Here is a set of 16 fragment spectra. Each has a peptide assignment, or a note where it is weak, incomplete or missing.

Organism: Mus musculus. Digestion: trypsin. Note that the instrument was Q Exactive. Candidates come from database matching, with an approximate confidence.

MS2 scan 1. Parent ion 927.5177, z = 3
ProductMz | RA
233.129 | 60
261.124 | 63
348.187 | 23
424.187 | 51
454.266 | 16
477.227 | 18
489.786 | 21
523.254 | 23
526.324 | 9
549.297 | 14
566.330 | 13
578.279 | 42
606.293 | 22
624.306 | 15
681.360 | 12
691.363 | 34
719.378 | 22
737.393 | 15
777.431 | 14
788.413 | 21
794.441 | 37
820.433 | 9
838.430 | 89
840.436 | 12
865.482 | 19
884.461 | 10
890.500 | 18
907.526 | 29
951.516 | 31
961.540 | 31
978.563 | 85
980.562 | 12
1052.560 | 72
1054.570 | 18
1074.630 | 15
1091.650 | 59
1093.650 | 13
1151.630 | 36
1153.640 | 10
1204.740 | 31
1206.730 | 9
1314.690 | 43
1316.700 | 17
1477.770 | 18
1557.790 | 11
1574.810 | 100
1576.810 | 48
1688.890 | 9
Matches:
  GPLNAIDLLAILPYYVTIFLTESNK at M+2 (very high)
Elemental formula: C132H208N28O37; Calculated mass: 2777.5255 Da; Intensity explained: 76%
Identified fragments: y3 +SNK (348.187), y4 +E (477.227), y5 +T (578.279), y6 +L (691.363), y7 +F (838.430), y8 +I (951.516), y9 +T (1052.560), y10 +V (1151.630), y11 +Y (1314.690), y12 +Y (1477.770), y13 +P (1574.810), b6 (566.330), b7 +D (681.360), b8 +L (794.441), b9 +L (907.526), b10 +A (978.563), b11 +I (1091.650), b12 +L (1204.740), y13-NH3 (1557.790), b9-NH3 (890.500), b10-NH3 (961.540), b11-NH3 (1074.630), int. PY-CO (233.129), int. PY (261.124), int. PYY (424.187), int. PYYV (523.254), int. PYYVT (624.306)

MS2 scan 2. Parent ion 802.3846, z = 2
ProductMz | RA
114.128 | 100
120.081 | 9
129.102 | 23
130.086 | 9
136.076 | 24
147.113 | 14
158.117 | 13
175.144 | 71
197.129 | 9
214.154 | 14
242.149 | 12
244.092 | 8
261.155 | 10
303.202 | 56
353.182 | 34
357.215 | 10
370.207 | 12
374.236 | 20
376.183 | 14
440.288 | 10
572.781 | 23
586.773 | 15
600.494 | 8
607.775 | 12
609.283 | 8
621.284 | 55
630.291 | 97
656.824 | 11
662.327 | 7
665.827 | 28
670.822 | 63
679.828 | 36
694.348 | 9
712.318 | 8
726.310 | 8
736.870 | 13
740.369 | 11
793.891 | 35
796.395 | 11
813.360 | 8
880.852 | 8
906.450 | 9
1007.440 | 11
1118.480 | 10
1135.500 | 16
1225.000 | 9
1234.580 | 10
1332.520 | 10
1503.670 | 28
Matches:
  QLQVQDSGSWVN(+0.98)NK (moderate)
  QLQVQDSGSWVNN(+0.98)K (very low)
These differ only in where the modification sits.
Identified fragments (best match): y1 +K (147.113), y2 +N (261.155), y3 +N(+0.98) (376.183), y9 (1007.440), y10 +Q (1135.500), y11 +V (1234.580), b2 +QL (242.149), b3 +Q (370.207), y1-H2O (129.102), y1-NH3 (130.086), y10-NH3 (1118.480), b3-NH3 (353.182), b6-H2O (694.348), a2 (214.154)

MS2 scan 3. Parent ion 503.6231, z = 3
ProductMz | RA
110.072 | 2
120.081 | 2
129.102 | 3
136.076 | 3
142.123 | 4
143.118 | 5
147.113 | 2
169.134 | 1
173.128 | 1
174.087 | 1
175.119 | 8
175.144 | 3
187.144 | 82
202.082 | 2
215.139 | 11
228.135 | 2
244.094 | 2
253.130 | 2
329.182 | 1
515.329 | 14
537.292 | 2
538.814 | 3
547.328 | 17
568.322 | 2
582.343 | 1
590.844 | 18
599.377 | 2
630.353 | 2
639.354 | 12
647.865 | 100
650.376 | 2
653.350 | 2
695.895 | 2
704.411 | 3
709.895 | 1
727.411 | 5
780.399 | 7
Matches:
  TINSPLRPN(+0.98)QVIR (very high)
Elemental formula: C65H113N21O20; Calculated mass: 1507.8471 Da; Precursor mass error: +0.3 ppm; Intensity explained: 86%
Identified fragments: y1 +R (175.119), y4 +QVI (515.329), y5 +N(+0.98) (630.353), y6 +P (727.411), y9(2+) +PLR (547.328), y10(2+) +S (590.844), y11(2+) +N (647.865), y12(2+) +I (704.411), b2 +TI (215.139), b3 +N (329.182), y9-NH3(2+) (538.814), y11-NH3(2+) (639.354), y12-NH3(2+) (695.895), a2 (187.144), int. NS-CO (174.087), int. NS (202.082), int. IN (228.135), int. N(+0.98)Q (244.094)

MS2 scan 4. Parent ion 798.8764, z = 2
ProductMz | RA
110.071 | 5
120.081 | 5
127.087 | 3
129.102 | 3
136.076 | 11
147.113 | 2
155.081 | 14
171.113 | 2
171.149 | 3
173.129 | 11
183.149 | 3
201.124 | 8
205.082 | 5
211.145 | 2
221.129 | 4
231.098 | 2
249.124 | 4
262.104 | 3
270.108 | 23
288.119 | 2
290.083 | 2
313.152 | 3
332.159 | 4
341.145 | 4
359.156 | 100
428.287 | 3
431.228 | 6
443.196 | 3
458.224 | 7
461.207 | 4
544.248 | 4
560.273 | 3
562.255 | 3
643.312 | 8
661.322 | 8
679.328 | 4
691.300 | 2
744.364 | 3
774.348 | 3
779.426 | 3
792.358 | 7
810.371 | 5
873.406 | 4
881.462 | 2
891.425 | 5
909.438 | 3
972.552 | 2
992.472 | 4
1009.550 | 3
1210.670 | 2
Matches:
  TFTVTEMVTEVPGDA (very high)
Elemental formula: C69H109N15O26S; Calculated mass: 1595.7389 Da; Precursor mass error: -0.4 ppm; Intensity explained: 74%; Termini: one end was not made by the enzyme
Identified fragments: y2 +DA (205.082), y3 +G (262.104), y4 +P (359.156), y5 +V (458.224), b2 +TF (249.124), b6 (679.328), b7 +M (810.371), b8 +V (909.438), y4-H2O (341.145), b3-H2O (332.159), b4-H2O (431.228), b6-H2O (661.322), b7-H2O (792.358), b8-H2O (891.425), b9-H2O (992.472), a2 (221.129), int. PG-CO (127.087), int. PG (155.081), int. TV-CO (173.129), int. TV (201.124), int. TE (231.098), int. PGD (270.108), int. VTEM (461.207), F immonium (120.081)

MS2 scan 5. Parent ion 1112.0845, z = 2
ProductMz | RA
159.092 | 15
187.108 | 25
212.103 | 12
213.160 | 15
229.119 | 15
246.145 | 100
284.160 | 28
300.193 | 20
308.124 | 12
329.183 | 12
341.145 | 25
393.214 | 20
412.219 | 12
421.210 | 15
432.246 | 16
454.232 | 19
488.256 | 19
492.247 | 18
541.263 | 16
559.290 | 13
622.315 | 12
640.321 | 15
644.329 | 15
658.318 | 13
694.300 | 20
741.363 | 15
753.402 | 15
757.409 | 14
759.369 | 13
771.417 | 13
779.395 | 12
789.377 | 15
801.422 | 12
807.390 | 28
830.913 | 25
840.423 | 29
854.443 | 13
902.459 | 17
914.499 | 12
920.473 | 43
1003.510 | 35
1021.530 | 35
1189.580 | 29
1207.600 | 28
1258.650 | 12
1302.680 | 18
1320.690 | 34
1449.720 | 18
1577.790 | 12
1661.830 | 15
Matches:
  YSGLASDLLTWIEQTISVLN (very high)
Elemental formula: C101H159N23O33; Calculated mass: 2222.1471 Da; Precursor mass error: +3.3 ppm; Intensity explained: 63%; Termini: one end was not made by the enzyme
Identified fragments: y2 +LN (246.145), y4 +SV (432.246), b3 +YSG (308.124), b4 +L (421.210), b5 +A (492.247), b7 +SD (694.300), b8 +L (807.390), b9 +L (920.473), b10 +T (1021.530), b11 +W (1207.600), b12 +I (1320.690), b13 +E (1449.720), b14 +Q (1577.790), y2-NH3 (229.119), y7-NH3 (757.409), b8-H2O (789.377), b9-H2O (902.459), b10-H2O (1003.510), b11-H2O (1189.580), b12-H2O (1302.680), a4 (393.214), a8 (779.395), int. SV (187.108), int. VL (213.160), int. ISV (300.193), int. SGLA (329.183), W immonium (159.092)

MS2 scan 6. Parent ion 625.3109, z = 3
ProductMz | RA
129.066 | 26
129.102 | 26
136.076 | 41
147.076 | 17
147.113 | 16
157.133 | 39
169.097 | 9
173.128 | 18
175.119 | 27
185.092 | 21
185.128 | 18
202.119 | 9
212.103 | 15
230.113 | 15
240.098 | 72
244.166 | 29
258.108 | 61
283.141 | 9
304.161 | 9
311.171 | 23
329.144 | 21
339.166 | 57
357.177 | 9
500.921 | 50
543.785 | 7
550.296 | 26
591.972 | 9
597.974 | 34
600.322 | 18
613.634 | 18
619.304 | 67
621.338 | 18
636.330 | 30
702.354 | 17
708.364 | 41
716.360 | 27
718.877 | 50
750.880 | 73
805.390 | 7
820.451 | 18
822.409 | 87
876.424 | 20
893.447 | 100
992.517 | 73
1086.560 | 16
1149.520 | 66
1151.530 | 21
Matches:
  QTGSPGM(+15.99)IYSTR(+28.03)YGSPK (very low)
Identified fragments: y1 +K (147.113), y2 +P (244.166), y9 (1086.560), y9(2+) (543.785), y10(2+) +I (600.322), y12(2+) +GM(+15.99) (702.354), y13(2+) +P (750.880), b2 +QT (230.113), y1-H2O (129.102), y13-CH4SO(2+) (718.877), b2-H2O (212.103), a2 (202.119), parent-H2O(3+) (619.304), Y immonium (136.076)

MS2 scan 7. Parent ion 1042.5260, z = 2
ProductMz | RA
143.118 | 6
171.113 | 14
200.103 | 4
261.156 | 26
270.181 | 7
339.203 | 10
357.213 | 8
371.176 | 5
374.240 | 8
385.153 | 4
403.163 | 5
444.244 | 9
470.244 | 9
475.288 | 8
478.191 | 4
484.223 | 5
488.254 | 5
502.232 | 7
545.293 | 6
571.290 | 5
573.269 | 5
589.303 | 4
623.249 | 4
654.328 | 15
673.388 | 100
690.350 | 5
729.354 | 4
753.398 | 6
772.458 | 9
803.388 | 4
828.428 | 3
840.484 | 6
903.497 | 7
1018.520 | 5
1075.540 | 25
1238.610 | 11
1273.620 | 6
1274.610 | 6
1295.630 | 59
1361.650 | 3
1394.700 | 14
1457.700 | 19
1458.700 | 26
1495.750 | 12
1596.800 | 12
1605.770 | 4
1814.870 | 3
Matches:
  AVVSMTTVGYGDMVPTTIGGK (very high)
Elemental formula: C90H150N22O30S2; Calculated mass: 2083.0330 Da; Precursor mass error: +2.2 ppm; Intensity explained: 71%; Termini: one end was not made by the enzyme
Identified fragments: y3 +GGK (261.156), y4 +I (374.240), y5 +T (475.288), y7 +PT (673.388), y8 +V (772.458), y9 +M (903.497), y10 +D (1018.520), y11 +G (1075.540), y12 +Y (1238.610), y13 +G (1295.630), y14 +V (1394.700), y15 +T (1495.750), y16 +T (1596.800), y18 +SM (1814.870), b2 +AV (171.113), b3 +V (270.181), b4 +S (357.213), b5 +M (488.254), b6 +T (589.303), b7 +T (690.350), b4-H2O (339.203), b5-H2O (470.244), b6-H2O (571.290), b9-H2O (828.428), a2 (143.118), int. GDMV (403.163)

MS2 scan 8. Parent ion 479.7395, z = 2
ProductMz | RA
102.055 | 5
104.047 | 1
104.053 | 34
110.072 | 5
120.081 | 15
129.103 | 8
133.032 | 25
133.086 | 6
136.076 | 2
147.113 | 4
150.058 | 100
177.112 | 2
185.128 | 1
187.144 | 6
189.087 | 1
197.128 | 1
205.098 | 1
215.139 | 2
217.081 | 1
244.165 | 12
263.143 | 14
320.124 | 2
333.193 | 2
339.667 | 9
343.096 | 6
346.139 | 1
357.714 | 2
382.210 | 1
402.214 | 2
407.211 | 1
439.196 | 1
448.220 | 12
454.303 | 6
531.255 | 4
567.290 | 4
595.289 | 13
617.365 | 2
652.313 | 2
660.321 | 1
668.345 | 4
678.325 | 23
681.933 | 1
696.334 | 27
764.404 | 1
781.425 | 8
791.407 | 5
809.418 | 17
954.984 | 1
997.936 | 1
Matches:
  KGFDFTLM (very high)
Elemental formula: C45H67N9O12S; Calculated mass: 957.4630 Da; Precursor mass error: +1.5 ppm; Intensity explained: 74%; Termini: one end was not made by the enzyme
Identified fragments: y1 +M (150.058), y2 +L (263.143), b3 +KGF (333.193), b4 +D (448.220), b5 +F (595.289), b6 +T (696.334), b7 +L (809.418), b6-H2O (678.325), b6-H2O(2+) (339.667), b7-H2O (791.407), a5 (567.290), a6 (668.345), a7 (781.425), int. TL-CO (187.144), int. TL-H2O (197.128), int. GF (205.098), int. TL (215.139), int. GFD (320.124), M immonium (104.053), F immonium (120.081)

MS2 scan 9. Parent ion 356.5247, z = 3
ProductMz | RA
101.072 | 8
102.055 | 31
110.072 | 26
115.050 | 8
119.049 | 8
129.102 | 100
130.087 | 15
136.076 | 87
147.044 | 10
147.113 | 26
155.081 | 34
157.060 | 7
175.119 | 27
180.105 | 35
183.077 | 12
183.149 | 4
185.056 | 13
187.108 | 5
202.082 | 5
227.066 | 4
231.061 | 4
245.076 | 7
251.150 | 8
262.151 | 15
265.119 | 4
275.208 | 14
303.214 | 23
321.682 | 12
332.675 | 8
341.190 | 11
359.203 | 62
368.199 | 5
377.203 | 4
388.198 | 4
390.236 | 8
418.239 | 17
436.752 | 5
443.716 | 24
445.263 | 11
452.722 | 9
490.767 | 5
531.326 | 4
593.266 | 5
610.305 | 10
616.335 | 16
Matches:
  SNLHTGVPSR (very high)
Elemental formula: C44H74N16O15; Calculated mass: 1066.5520 Da; Precursor mass error: +0.3 ppm; Intensity explained: 30%; Termini: one end was not made by the enzyme
Identified fragments: y1 +R (175.119), y2 +S (262.151), y3 +P (359.203), y3(2+) (180.105), y6 +TGV (616.335), y7(2+) +H (377.203), y9(2+) +NL (490.767), b2 +SN (202.082), y3-H2O (341.190), y7-H2O(2+) (368.199), b2-NH3 (185.056), b6-NH3 (593.266), H immonium (110.072)

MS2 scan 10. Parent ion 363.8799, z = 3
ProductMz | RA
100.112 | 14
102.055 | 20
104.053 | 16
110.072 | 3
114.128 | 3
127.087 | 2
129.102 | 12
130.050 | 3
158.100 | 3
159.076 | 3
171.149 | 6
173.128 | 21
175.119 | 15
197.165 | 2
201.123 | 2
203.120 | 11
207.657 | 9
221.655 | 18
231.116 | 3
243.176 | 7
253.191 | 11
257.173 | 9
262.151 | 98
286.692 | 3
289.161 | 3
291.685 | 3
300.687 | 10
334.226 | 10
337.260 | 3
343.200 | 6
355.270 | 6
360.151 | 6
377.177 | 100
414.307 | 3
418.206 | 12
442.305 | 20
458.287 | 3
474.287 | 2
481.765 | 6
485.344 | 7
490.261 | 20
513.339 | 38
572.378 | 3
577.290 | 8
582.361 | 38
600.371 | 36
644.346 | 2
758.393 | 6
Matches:
  LKLGTSVSER (low)
Identified fragments: y1 +R (175.119), y4 +VSE (490.261), y5 +S (577.290), b3 +LKL (355.270), b5 +GT (513.339), b5(2+) (257.173), b6 +S (600.371), b6(2+) (300.687), b3-H2O (337.260), b6-H2O (582.361), b6-H2O(2+) (291.685), a5 (485.344), a6 (572.378), E immonium (102.055)

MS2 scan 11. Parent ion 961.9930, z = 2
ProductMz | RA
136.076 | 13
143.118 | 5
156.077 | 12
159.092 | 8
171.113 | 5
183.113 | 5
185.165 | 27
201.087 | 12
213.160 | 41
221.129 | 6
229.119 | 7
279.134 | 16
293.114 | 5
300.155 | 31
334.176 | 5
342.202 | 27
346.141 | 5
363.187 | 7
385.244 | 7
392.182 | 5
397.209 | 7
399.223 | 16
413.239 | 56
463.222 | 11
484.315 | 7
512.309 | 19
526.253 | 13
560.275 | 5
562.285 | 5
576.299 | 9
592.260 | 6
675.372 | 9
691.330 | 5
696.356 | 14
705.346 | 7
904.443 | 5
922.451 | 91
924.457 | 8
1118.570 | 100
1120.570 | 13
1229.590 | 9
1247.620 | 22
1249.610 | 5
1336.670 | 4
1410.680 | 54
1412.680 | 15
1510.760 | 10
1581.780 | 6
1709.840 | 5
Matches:
  IVEAVYEPVPEGIYSEK at M+1 (very high)
Elemental formula: C89H136N18O29; Calculated mass: 1920.9721 Da; Intensity explained: 80%
Identified fragments: y3 +SEK (363.187), y4 +Y (526.253), y6 +GI (696.356), y8 +PE (922.451), y10 +PV (1118.570), y11 +E (1247.620), y12 +Y (1410.680), y15 +EAV (1709.840), b2 +IV (213.160), b3 +E (342.202), b4 +A (413.239), b5 +V (512.309), b6 +Y (675.372), y8-H2O (904.443), a2 (185.165), a4 (385.244), a5 (484.315), int. AV-CO (143.118), int. AV (171.113), int. EA (201.087), int. VE (229.119), int. YE (293.114), int. VEA (300.155), int. AVY (334.176), int. VYE (392.182), int. PEGI (397.209), int. VEAV (399.223), int. EAVY (463.222), int. PEGIY (560.275), Y immonium (136.076)

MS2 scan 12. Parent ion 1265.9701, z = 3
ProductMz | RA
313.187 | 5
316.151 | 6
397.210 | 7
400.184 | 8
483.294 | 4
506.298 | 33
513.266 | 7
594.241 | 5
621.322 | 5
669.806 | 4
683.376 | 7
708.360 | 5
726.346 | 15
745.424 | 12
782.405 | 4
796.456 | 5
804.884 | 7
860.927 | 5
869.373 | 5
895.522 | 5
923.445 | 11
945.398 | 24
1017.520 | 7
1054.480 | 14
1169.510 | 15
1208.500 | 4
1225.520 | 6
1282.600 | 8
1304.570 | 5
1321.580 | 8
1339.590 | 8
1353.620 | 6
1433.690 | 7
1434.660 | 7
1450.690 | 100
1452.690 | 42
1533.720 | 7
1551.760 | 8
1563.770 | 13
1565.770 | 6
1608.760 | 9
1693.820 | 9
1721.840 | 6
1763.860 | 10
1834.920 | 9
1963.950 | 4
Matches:
  SLDYDFQNNQLLVGIIQAAELPALDMGGTSDPYVK (high)
Elemental formula: C169H263N41O56S; Calculated mass: 3794.8713 Da; Precursor mass error: +4.5 ppm; Intensity explained: 61%; Termini: one end was not made by the enzyme
Identified fragments: y4 (506.298), y5 +D (621.322), y6 +S (708.360), y9 +GGT (923.445), y10 +M (1054.480), y11 +D (1169.510), y12 +L (1282.600), y13 +A (1353.620), y14 +P (1450.690), y15 +L (1563.770), y15(2+) (782.405), y17 +AE (1763.860), y18 +A (1834.920), b3 +SLD (316.151), b5 +YD (594.241), b7 +FQ (869.373), b10 +NNQ (1225.520), b10-NH3 (1208.500), b11-NH3 (1321.580), b12-H2O (1433.690), b12-NH3 (1434.660), b13-NH3 (1533.720), int. IQA (313.187), int. PALD (397.210), int. QAAE (400.184)

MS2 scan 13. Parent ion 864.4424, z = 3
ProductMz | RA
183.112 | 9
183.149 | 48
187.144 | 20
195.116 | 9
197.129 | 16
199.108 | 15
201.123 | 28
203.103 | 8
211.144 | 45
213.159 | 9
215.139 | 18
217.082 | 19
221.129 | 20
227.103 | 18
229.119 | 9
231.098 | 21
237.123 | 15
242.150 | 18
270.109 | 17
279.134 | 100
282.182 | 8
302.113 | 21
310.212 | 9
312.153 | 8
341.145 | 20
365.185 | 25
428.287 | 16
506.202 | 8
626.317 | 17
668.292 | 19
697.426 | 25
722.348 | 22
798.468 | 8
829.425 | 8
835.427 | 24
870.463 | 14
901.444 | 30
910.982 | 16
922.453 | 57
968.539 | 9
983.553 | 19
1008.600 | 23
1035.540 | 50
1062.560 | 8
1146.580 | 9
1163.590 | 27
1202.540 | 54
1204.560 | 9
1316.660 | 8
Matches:
  PTAQDLAGFWDLLQLSIEDISMK (high)
Elemental formula: C117H183N27O37S; Calculated mass: 2590.2989 Da; Precursor mass error: +2.5 ppm; Intensity explained: 34%
Identified fragments: y3 +SMK (365.185), y6 +EDI (722.348), y7 +I (835.427), y8 +S (922.453), y9 +L (1035.540), y10 +Q (1163.590), b2 +PT (199.108), b6 (626.317), b9 +AGF (901.444), b11 +WD (1202.540), y10-NH3 (1146.580), a3 (242.150), int. GFWD (506.202)

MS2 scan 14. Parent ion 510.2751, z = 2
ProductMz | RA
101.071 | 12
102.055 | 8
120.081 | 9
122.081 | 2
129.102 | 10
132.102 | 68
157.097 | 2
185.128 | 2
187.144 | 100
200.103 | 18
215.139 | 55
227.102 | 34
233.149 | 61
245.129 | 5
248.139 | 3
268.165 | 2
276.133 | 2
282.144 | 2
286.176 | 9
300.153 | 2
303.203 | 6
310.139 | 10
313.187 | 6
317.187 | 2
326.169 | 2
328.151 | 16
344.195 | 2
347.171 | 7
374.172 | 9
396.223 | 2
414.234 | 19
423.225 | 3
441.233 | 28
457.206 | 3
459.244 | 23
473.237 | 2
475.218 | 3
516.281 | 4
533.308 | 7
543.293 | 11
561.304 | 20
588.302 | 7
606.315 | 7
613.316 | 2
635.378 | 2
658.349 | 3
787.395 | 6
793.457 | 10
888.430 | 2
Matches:
  TLAQFPETL (very high)
Elemental formula: C47H74N10O15; Calculated mass: 1018.5335 Da; Precursor mass error: +2.1 ppm; Intensity explained: 91%; Termini: one end was not made by the enzyme
Identified fragments: y1 +L (132.102), y2 +T (233.149), y4 +PE (459.244), y5 +F (606.315), b2 +TL (215.139), b3 +A (286.176), b4 +Q (414.234), b5 +F (561.304), b6 +P (658.349), b7 +E (787.395), y4-H2O (441.233), y5-H2O (588.302), b3-H2O (268.165), b4-H2O (396.223), b5-H2O (543.293), a2 (187.144), a5 (533.308), int. LA (185.128), int. AQ (200.103), int. PE (227.102), int. FP (245.129), int. QF-CO (248.139), int. QF (276.133), int. PET-H2O (310.139), int. LAQ (313.187), int. PET (328.151), int. AQF (347.171), int. FPE (374.172), int. FPET (475.218), Q immonium (101.071), E immonium (102.055), F immonium (120.081)

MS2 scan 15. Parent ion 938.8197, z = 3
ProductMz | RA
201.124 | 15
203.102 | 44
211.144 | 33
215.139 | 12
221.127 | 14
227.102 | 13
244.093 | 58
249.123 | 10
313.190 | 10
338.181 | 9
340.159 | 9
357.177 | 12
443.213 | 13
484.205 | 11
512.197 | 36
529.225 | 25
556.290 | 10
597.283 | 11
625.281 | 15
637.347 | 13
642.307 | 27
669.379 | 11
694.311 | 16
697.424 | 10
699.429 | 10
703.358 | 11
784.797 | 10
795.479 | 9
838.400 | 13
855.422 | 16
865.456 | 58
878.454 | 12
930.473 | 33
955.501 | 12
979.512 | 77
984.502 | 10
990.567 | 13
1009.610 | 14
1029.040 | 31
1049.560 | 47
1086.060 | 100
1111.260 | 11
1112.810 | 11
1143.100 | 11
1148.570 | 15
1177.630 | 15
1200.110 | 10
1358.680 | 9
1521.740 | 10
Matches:
  LEEALLFSGQ(+0.98)FTDALQALIDWLYR at M+1 (low)
  LEEALLFSGQFTDALQALIDWLYR at M+2 (very low)
Deamidation and a 13C precursor both add about 1 Da.
Identified fragments (best match): y2 +YR (338.181), y4 +WL (637.347), y6 +ID (865.456), y8 +AL (1049.560), y9 +Q (1177.630), b4 (443.213), b5 +L (556.290), b6 +L (669.379), a2 (215.139)

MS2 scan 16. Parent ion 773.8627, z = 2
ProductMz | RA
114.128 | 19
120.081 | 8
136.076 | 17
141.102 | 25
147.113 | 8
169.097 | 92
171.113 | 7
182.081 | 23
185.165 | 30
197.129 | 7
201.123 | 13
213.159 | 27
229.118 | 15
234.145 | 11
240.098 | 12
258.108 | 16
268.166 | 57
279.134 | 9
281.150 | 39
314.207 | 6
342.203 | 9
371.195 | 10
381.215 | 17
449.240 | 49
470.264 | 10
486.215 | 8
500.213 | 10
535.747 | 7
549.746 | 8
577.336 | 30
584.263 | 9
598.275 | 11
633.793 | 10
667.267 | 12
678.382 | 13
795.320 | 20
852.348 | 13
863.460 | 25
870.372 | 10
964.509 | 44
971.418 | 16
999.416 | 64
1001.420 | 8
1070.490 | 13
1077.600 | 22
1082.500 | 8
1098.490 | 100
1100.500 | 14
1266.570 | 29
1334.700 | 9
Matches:
  VEADDHQGFVPAVY (very high)
Elemental formula: C70H99N17O23; Calculated mass: 1545.7100 Da; Precursor mass error: +0.6 ppm; Intensity explained: 63%; Termini: one end was not made by the enzyme
Identified fragments: y1 +Y (182.081), y2 +V (281.150), y4 +PA (449.240), b2 +VE (229.118), b6 (667.267), b7 +Q (795.320), b8 +G (852.348), b9 +F (999.416), b9(2+) (500.213), b10 +V (1098.490), b10(2+) (549.746), b11(2+) +P (598.275), b12 +A (1266.570), b12(2+) (633.793), a2 (201.123), a9 (971.418), a10 (1070.490), int. PA-CO (141.102), int. PA (169.097), int. AV (171.113), int. VP (197.129), int. VPA (268.166), F immonium (120.081), Y immonium (136.076)